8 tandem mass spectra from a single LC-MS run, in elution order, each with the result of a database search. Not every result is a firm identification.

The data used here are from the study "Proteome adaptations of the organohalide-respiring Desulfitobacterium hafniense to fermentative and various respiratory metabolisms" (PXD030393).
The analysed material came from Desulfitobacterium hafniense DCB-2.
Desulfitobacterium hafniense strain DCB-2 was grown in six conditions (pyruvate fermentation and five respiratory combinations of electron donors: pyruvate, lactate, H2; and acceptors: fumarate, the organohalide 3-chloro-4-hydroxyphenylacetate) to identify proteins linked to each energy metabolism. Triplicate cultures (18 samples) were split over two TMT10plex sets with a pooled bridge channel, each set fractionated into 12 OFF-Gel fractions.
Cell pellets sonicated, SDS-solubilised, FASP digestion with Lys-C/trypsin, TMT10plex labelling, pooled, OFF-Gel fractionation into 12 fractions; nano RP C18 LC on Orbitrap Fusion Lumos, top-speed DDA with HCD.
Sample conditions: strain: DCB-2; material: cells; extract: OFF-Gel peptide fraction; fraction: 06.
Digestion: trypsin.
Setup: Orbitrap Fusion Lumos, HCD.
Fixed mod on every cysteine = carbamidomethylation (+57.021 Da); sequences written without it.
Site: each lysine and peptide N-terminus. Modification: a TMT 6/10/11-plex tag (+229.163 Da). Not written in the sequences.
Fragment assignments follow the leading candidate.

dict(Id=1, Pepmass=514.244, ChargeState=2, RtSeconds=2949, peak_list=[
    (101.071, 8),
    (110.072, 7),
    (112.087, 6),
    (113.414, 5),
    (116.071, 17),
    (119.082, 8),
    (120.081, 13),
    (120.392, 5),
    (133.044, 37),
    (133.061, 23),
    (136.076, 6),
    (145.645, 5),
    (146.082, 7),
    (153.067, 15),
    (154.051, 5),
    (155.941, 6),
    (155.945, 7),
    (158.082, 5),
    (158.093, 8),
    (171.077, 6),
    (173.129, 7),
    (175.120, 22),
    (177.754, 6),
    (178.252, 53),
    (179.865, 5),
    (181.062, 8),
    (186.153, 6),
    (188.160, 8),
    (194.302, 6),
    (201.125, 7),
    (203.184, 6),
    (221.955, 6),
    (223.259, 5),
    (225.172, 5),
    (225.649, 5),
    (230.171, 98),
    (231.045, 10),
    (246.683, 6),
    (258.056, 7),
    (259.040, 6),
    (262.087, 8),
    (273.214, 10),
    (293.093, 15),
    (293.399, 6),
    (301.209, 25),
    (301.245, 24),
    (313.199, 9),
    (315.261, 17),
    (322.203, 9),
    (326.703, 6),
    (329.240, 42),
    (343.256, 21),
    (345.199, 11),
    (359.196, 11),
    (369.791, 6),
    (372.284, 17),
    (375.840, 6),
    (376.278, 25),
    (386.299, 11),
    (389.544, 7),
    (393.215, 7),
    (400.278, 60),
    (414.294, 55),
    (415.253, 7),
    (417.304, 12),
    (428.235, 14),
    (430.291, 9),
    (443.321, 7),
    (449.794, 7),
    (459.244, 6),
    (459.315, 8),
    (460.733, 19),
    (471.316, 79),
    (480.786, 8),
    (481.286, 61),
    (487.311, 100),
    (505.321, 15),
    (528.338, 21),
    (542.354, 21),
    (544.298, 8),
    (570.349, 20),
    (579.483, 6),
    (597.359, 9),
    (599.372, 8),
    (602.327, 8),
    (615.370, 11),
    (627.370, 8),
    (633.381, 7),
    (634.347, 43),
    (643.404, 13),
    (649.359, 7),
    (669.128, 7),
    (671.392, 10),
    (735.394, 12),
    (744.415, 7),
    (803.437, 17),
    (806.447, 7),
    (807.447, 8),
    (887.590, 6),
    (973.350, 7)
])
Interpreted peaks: y1 +N (133.061); y2 +C (293.093); b1 +V (329.240); b2 +T (430.291); b3 +G (487.311); b4 +M[Oxidation] (634.347); b5 +T (735.394); b4-CH4SO (570.349); b5-CH4SO (671.392); a1 (301.245); a3 (459.315); imm(C(cam)) (133.044); cleaved tag (230.171)
Proposed sequence: VTGM[Oxidation]TCN - very high
Molecular formula: C37[13C]4H71N10[15N]O15S2
Matched intensity: 29%

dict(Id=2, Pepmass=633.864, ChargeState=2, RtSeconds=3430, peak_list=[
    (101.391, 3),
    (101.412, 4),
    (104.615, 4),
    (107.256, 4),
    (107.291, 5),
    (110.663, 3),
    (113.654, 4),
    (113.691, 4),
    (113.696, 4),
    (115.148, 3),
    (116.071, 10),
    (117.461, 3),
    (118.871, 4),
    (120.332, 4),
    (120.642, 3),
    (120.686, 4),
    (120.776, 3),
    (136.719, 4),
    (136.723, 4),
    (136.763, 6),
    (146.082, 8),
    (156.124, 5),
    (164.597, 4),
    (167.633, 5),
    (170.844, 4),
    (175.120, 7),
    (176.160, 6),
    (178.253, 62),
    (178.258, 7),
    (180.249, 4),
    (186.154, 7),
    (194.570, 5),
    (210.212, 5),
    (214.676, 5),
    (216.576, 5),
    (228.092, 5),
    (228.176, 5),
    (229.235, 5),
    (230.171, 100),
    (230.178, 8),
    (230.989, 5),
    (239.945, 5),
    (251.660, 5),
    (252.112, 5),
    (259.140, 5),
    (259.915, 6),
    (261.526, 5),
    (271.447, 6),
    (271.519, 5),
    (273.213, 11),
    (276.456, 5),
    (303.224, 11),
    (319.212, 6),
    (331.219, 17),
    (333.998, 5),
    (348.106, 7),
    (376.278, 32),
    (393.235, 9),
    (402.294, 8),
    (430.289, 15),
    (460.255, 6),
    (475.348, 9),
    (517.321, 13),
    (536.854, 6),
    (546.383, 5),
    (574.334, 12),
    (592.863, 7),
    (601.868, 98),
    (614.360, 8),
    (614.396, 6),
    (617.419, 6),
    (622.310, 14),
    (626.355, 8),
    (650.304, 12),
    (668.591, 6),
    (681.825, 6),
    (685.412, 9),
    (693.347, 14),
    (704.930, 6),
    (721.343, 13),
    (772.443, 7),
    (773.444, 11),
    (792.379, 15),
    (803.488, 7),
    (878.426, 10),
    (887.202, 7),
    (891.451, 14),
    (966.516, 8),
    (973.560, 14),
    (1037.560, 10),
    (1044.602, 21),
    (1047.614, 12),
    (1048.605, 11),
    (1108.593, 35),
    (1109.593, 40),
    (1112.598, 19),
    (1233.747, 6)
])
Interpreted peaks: y1 +K (376.278); y2 +V (475.348); y3 +A (546.383); y4 +A (617.419); y6 +GE (803.488); y7 +M[Dioxidation] (966.516); b4 (650.304); b5 +A (721.343); b6 +A (792.379); b7 +V (891.451); a1 (273.213); a4 (622.310); a5 (693.347); cleaved tag (230.171)
Proposed sequence: AM[Dioxidation]GEAAVK - low

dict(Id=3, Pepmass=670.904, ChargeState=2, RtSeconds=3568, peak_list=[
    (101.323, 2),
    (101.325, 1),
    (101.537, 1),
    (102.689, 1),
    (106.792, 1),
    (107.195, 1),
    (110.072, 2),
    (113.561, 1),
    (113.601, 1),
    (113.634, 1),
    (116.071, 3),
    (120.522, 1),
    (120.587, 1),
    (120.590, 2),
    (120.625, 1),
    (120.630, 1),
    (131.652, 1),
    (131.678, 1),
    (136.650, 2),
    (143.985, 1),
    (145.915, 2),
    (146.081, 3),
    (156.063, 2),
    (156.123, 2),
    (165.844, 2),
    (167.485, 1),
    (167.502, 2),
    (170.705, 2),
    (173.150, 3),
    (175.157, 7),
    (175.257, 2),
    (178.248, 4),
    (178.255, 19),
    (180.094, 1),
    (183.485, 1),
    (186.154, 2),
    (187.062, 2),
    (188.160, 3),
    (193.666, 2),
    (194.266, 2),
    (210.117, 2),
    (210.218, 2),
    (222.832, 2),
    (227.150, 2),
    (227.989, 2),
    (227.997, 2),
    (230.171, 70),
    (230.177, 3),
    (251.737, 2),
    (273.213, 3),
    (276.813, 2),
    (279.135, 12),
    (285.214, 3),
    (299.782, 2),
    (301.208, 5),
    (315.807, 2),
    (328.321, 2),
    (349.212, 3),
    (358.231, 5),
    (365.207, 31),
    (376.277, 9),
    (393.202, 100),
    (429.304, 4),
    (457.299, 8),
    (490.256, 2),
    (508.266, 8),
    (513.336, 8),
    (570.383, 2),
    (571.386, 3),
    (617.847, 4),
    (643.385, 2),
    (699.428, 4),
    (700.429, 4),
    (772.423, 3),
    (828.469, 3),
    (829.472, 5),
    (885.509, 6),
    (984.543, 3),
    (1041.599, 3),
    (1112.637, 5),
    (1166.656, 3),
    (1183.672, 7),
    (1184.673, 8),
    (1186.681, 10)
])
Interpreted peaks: y1 +K (376.277); y2 +H (513.336); b1 +A (301.208); b2 +G (358.231); b3 +V (457.299); b4 +I (570.383); b5 +E (699.428); b6 +E (828.469); a1 (273.213); a3 (429.304); imm(H) (110.072); cleaved tag (230.171)
Proposed sequence: AGVIEEHK - moderate

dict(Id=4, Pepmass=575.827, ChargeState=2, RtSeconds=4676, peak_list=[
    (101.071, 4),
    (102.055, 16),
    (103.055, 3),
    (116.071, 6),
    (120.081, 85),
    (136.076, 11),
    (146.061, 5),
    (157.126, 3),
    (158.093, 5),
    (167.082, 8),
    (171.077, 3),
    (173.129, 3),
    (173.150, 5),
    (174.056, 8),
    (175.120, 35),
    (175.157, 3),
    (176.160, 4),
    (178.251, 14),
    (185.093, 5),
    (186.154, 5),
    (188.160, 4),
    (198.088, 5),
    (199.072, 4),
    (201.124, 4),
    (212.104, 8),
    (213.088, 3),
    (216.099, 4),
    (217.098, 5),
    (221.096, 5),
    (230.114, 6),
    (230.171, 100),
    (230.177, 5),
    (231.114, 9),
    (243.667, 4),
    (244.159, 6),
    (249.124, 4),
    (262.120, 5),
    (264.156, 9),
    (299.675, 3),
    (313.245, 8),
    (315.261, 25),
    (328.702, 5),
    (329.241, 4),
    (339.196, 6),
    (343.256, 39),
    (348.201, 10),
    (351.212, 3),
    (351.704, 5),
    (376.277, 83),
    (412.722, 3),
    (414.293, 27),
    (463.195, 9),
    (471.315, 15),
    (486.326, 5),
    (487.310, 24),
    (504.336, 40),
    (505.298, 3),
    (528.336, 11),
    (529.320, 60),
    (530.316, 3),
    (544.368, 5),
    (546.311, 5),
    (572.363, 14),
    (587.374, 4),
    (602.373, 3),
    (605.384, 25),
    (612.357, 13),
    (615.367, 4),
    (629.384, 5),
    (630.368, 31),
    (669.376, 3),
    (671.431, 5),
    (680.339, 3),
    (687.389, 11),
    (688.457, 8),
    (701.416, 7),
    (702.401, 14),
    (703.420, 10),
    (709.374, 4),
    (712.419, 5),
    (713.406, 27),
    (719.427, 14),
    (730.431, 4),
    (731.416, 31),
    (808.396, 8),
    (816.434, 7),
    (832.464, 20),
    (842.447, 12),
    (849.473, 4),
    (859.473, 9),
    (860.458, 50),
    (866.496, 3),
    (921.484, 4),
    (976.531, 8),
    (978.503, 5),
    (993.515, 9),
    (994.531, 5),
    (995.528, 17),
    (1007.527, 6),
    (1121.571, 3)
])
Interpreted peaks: y1 +R (175.120); y5 (680.339); y6 +Q (808.396); b1 +I (343.256); b2 +Q (471.315); b3 +T (572.363); b4 +V (671.431); b6 +W[Trp->Kynurenin]D (976.531); y1-NH3 (158.093); y3-NH3 (463.195); a1 (315.261); a3 (544.368); imm(Q) (101.071); cleaved tag (230.171)
Proposed sequence: IQTVW[Trp->Kynurenin]DR - low

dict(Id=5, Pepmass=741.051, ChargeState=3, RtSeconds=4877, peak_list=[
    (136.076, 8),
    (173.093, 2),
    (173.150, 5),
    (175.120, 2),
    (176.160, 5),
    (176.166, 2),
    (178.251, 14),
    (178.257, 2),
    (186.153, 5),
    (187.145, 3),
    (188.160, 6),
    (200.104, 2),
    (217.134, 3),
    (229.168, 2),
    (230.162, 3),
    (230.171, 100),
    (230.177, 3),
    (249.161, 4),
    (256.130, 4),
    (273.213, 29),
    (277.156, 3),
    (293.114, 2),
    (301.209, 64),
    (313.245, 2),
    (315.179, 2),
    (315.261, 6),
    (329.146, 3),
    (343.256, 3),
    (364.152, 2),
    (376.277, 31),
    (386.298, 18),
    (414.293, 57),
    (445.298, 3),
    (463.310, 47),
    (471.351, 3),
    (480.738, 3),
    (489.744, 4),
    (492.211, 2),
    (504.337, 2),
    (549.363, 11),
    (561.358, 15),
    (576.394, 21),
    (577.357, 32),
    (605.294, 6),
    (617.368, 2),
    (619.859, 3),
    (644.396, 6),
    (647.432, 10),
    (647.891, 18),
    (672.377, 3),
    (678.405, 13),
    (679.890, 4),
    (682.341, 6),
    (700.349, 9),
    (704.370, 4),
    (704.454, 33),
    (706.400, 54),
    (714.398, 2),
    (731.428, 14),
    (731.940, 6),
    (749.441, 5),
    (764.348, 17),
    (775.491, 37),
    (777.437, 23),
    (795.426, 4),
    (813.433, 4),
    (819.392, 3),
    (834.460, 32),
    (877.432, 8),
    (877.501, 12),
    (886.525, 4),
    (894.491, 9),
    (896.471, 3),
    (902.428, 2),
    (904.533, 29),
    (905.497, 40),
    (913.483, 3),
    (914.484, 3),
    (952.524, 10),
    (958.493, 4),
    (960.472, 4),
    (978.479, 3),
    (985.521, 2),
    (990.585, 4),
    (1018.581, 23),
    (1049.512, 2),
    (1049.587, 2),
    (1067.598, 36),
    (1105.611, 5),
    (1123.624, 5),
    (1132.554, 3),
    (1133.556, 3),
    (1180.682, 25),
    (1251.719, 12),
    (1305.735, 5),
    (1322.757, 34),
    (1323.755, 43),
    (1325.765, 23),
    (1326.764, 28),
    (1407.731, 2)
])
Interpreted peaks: y1 +K (376.277); y2 +Q (504.337); y3 +G (561.358); y5 +SM[Oxidation] (795.426); y6 +Y (958.493); b5 (764.348); b6 +L (877.432); b7 +T (978.479); b8 +A (1049.512); y4-CH4SO (644.396); y5-CH4SO (731.428); y6-CH4SO (894.491); b7-H2O (960.472); b9-H2O (1132.554); imm(Y) (136.076); cleaved tag (230.171); b9-H2O M+1 (1133.556)
Proposed sequence: M[Dioxidation]AQGDLTATLYSM[Oxidation]GQK - low

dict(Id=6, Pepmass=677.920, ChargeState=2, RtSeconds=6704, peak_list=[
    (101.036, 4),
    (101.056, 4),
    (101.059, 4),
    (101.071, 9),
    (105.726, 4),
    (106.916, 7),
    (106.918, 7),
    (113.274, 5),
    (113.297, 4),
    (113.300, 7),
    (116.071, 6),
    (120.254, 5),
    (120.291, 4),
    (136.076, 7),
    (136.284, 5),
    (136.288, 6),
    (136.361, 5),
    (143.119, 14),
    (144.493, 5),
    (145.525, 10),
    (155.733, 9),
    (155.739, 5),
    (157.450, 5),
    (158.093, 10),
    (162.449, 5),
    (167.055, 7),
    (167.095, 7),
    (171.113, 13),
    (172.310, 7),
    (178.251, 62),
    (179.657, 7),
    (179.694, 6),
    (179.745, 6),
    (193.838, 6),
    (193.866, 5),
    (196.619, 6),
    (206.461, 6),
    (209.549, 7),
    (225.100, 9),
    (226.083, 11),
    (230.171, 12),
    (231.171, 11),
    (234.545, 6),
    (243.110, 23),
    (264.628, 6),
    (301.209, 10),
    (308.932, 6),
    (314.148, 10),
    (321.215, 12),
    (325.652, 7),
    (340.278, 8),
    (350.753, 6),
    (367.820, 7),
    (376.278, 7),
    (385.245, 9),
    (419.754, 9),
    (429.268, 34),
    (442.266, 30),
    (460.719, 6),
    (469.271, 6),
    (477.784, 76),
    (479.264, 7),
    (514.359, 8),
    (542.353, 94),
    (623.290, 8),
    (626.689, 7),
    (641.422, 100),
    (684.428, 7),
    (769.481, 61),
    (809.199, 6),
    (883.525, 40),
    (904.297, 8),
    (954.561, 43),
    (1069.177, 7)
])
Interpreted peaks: y2 +VL (231.171); b1 +A (301.209); b2 +Q (429.268); b3 +L (542.353); b4 +V (641.422); b5 +Q (769.481); b6 +N (883.525); b7 +A (954.561); a3 (514.359); internal QNA (314.148); imm(Q) (101.071); cleaved tag (230.171)
Proposed sequence: AQLVQNAVAVL - very high
Molecular formula: C58[13C]4H108N15[15N]O17
Matched intensity: 42%

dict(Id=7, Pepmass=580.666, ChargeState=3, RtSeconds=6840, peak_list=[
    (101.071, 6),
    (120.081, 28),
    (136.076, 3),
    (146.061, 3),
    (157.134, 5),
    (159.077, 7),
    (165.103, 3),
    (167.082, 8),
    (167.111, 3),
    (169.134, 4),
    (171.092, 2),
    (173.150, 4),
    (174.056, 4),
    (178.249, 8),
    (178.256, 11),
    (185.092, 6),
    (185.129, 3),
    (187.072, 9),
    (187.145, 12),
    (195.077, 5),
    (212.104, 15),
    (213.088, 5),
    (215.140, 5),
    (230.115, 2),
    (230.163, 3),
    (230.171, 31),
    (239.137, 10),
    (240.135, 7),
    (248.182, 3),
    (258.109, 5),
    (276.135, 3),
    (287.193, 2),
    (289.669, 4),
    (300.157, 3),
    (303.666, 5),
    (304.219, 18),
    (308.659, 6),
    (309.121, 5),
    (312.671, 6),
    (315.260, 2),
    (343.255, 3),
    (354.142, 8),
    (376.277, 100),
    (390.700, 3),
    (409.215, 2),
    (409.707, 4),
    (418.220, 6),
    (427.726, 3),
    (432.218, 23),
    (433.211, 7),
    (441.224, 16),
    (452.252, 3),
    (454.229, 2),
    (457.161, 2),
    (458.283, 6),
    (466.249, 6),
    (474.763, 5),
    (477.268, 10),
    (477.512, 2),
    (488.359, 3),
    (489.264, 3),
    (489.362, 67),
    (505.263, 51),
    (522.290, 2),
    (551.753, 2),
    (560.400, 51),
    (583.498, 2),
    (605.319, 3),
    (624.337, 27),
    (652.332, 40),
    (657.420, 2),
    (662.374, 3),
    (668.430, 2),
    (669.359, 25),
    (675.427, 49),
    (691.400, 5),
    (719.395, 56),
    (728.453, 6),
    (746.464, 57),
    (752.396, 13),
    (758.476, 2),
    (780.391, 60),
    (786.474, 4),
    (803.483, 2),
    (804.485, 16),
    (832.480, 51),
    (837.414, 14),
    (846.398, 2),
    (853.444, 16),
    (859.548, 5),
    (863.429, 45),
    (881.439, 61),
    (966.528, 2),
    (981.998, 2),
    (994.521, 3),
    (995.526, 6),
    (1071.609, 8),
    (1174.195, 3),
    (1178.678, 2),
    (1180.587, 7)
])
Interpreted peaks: y1 +K (376.277); y2 +L (489.362); y3 +A (560.400); y4 +D (675.427); y5 +A (746.464); y6 +I (859.548); b1 +G (287.193); b2 +W[Dioxidation] (505.263); b3 +F (652.332); b4 +Q (780.391); b5 +T (881.439); b6 +I (994.521); b8 +AD (1180.587); y4-H2O (657.420); y5-H2O (728.453); b5-H2O (863.429); a2 (477.268); a3 (624.337); a4 (752.396); a5 (853.444); a6 (966.528); internal IA-CO (157.134); internal AD-CO (159.077); internal IA (185.129); internal AD (187.072); internal TI-CO (187.145); internal QT-H2O (212.104); internal TI (215.140); internal QT (230.115); internal ADA (258.109); internal FQ (276.135); internal IAD (300.157); imm(Q) (101.071); imm(F) (120.081); cleaved tag (230.171)
Proposed sequence: GW[Dioxidation]FQTIADALK - high
Molecular formula: C75[13C]8H128N16[15N]2O22
Matched intensity: 64%

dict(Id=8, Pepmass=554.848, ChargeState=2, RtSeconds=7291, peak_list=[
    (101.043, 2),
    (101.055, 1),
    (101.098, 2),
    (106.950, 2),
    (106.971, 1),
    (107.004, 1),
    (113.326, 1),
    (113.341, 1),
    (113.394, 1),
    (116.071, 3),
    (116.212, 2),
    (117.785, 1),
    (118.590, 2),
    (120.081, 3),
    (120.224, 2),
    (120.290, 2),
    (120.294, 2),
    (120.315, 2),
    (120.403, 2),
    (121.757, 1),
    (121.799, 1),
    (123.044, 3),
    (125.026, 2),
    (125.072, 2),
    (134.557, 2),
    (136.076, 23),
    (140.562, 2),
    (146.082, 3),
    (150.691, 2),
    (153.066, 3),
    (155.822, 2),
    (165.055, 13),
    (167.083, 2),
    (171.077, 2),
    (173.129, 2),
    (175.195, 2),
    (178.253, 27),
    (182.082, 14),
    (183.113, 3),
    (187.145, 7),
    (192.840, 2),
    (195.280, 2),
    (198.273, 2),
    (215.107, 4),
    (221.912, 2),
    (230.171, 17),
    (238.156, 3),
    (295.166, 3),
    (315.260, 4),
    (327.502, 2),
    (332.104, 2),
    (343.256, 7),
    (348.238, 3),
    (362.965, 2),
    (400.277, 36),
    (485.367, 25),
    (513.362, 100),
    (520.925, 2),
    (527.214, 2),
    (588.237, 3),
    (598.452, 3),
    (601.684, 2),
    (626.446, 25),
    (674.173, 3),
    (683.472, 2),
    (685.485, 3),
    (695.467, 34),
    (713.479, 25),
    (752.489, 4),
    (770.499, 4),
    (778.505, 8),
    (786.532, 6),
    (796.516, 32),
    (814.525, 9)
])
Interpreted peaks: y1 +Y (182.082); y2 +L (295.166); b1 +L (343.256); b2 +G (400.277); b3 +I (513.362); b4 +I (626.446); b5 +S (713.479); b6 +T (814.525); b5-H2O (695.467); b6-H2O (796.516); a1 (315.260); a3 (485.367); a4 (598.452); a5 (685.485); a6 (786.532); imm(Y) (136.076); cleaved tag (230.171)
Proposed sequence: LGIISTLY - very high
Molecular formula: C50[13C]4H90N9[15N]O14
Matched intensity: 69%